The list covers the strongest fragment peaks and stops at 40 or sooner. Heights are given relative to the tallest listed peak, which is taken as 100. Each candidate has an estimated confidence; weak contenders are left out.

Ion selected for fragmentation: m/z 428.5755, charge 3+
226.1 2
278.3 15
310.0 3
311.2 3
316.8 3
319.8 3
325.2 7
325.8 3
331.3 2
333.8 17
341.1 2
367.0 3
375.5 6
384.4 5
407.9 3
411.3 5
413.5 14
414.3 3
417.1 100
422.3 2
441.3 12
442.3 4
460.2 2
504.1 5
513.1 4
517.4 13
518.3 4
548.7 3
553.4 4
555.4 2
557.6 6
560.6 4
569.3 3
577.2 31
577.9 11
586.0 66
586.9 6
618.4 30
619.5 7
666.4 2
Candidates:
  IGRNPQTGEAIK (0.99)
Mods: none
Calculated monoisotopic mass: 1282.6993 Da
Precursor error: +4.1 ppm
Explained intensity: 41%
Backbone bonds with an ion: 7 of 11
Measured neutral mass: 1282.705 Da
Annotated peaks: 310.0: y6++, 333.8: b6++, 384.4: b7++, 422.3: y8++, 441.3: b4, 513.1: b10++, 517.4: y5, 518.3: y5 isotope, 557.6: y10++, 569.3: b11++, 586.0: y11++, 618.4: y6, 619.5: y6 isotope, 666.4: b6

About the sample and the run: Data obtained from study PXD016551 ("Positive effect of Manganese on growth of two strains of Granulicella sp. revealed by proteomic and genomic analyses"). This one is from Granulicella sp. Recorded for this sample: strain: 5B5; genome: CP046444; material: cells (cytosolic protein extract); time: day 4 of growth; medium: PSYL5 medium. enzyme=trypsin. Fragmentation: CID; instrument: LTQ Orbitrap Velos. Fragment tolerance: 0.5 m/z.